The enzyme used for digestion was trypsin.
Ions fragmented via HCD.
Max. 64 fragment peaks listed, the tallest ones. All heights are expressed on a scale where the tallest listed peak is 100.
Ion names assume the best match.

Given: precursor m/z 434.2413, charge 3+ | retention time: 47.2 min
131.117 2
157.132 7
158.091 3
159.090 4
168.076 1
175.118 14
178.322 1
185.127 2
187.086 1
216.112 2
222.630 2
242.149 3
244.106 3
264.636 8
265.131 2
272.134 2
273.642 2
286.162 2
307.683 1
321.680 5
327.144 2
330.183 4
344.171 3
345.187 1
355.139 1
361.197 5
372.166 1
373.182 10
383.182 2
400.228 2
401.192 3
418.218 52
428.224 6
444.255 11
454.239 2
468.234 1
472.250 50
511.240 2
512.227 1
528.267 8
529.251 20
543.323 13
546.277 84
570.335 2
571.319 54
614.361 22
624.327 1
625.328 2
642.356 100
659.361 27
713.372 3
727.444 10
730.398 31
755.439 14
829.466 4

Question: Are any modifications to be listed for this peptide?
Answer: None.

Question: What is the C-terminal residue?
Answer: The residue is arginine (R).

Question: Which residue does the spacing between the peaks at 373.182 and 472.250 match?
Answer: The distance between the peaks is 99.068, which fits the residue mass of valine (V), 99.068.

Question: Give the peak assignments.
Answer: 175.118 y1 +R, 361.197 y2 +W, 418.218 y3 +G, 546.277 y4 +Q, 273.642 y4++, 659.361 y5 +I, 330.183 y5++, 730.398 y6 +A, 829.466 y7 +V, 272.134 b2 +RD, 373.182 b3 +T, 472.250 b4 +V, 571.319 b5 +V, 286.162 b5++, 642.356 b6 +A, 321.680 b6++, 755.439 b7 +I, 158.091 y1-NH3, 344.171 y2-NH3, 401.192 y3-NH3, 528.267 y4-H2O, 529.251 y4-NH3, 265.131 y4-NH3++, 713.372 y6-NH3, 454.239 b4-H2O, 625.328 b6-NH3, 345.187 a3, 444.255 a4, 543.323 a5, 614.361 a6, 727.444 a7, 157.132 int AI-CO, 185.127 int AI, 216.112 int GW-CO, 242.149 int IQ, 244.106 int GW, 372.166 int QGW, 159.090 imm. W

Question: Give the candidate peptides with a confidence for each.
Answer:
1) RDTVVAIQGWR [very high]

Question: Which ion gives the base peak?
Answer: The m/z 642.356 peak is b6, meaning the first 6 residues (RDTVVA), charge 1+.